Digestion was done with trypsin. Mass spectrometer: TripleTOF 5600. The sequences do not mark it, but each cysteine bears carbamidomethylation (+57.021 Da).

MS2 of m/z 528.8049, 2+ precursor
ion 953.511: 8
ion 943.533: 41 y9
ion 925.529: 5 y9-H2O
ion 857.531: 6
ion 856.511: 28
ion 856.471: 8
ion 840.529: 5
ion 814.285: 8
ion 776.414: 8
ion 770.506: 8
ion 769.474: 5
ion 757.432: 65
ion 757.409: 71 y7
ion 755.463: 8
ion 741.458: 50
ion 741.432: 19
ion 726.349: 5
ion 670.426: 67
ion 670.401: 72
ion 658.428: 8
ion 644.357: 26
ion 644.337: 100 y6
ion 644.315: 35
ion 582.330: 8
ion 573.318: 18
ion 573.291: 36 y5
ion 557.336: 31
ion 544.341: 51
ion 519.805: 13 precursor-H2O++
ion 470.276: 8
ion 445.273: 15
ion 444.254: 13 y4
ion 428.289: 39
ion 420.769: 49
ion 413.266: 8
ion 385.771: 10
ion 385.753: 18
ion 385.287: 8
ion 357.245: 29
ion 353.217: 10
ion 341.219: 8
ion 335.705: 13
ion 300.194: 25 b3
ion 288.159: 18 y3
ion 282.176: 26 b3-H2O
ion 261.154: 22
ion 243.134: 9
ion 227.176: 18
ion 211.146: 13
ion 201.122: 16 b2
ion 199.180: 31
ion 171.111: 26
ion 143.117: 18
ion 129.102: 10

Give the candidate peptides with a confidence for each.
LSVLAERPAT, probability 99%

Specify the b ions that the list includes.
b2 and b3.